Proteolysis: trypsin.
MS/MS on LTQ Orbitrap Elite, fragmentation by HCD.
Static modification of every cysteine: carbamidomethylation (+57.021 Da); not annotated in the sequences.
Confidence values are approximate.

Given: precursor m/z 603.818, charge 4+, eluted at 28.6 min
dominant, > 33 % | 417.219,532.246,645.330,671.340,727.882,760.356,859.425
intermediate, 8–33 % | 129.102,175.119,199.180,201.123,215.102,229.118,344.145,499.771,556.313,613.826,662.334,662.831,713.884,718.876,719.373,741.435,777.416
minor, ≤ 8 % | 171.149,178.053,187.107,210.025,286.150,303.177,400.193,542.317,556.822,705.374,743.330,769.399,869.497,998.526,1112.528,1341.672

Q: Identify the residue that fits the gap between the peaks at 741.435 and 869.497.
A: The spacing of 128.062 matches glutamine (Q), whose residue mass is 128.059.

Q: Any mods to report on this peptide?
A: No reportable modification.

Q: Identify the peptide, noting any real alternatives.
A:
1) TKNRLQQELDDLVVDLDNQR (prob. 99%)

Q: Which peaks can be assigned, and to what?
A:
175.12,y1
187.11,VD-28 internal
201.12,LD-28 internal
215.10,VD internal
229.12,LD internal
286.15,y2-17
303.18,y2
344.15,LDD internal
400.19,y3-17
417.22,y3
499.77,b8(2+)
532.25,y4
556.31,b9(2+)
613.83,b10(2+)
645.33,y5
662.33,b11-18(2+)
662.83,b11-17(2+)
671.34,b11(2+)
718.88,b12-18(2+)
719.37,b12-17(2+)
727.88,b12(2+)
741.44,b6
743.33,y6-17
760.36,y6
777.42,b13(2+)
859.43,y7
869.50,b7
998.53,b8
1341.67,b11

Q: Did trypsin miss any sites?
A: missed=2; after K2 and R4.

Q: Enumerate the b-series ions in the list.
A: b6, b7, b8, b9, b10, b11, b12 and b13.

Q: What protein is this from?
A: Myosin-11 (Myh11, O08638), residues 1421 to 1440.

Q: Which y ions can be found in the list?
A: y1, y2, y3, y4, y5, y6 and y7.